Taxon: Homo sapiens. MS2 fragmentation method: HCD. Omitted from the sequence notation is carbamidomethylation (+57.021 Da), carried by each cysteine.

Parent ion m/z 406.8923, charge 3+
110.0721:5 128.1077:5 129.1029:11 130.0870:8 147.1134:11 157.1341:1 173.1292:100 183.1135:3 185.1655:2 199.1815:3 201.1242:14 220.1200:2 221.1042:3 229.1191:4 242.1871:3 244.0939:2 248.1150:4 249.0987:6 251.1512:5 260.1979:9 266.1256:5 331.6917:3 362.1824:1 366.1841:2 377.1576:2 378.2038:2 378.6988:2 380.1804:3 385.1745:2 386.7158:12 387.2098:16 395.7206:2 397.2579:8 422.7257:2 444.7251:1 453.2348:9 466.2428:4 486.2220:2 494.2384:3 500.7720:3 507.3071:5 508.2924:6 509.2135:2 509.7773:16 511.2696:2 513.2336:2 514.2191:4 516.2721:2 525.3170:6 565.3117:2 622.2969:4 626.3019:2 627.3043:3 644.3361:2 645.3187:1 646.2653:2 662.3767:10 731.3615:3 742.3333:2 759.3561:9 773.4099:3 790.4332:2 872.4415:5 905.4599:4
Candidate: SLLDQHQHLK
Probability: 99%
Chemical formula: C53H87N17O16
Theoretical neutral mass: 1217.6517 Da
Precursor mass error: +2.8 ppm
Bond coverage: 8 of 9
Protein: Probable ATP-dependent RNA helicase DDX41 (DDX41, Q9UJV9)
Species: Homo sapiens
Precursor neutral mass: 1217.655 Da
Identified fragments: 173.1292 = a2 | 509.7773 = y8++ | 387.2098 = y6-NH3++ | 201.1242 = b2 | 129.1029 = y1-H2O | 147.1134 = y1 | 662.3767 = y5 | 453.2348 = y7++ | 260.1979 = y2 | 397.2579 = y3 | 130.0870 = y1-NH3 | 525.3170 = y4 | 508.2924 = y4-NH3 | 251.1512 = internal-HL | 507.3071 = y4-H2O | 110.0721 = immonium H | 266.1256 = internal-QH | 905.4599 = y7 | 229.1191 = internal-LD | 773.4099 = y6-NH3 | 494.2384 = internal-LDQH | 500.7720 = y8-H2O++ | 183.1135 = b2-H2O | 331.6917 = y5++ | 242.1871 = y2-H2O | 395.7206 = y6++ | 790.4332 = y6 | 516.2721 = internal-HQHL | 509.2135 = internal-DQHQ | 244.0939 = internal-DQ | 444.7251 = y7-NH3++